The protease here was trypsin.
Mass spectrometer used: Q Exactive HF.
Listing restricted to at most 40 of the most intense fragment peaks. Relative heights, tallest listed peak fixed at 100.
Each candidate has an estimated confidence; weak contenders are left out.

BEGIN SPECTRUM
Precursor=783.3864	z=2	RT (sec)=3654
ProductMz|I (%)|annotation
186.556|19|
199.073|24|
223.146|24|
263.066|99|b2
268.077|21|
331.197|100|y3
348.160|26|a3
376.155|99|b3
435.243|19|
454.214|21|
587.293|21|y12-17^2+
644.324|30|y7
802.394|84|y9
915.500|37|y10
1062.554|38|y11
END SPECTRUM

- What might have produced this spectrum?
  M[+15.9949]DIQFLGTGAGQPSK (99%)

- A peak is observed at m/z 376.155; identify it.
  m/z 376.155 corresponds to b3, i.e. the first 3 residues (MDI), charge 1+.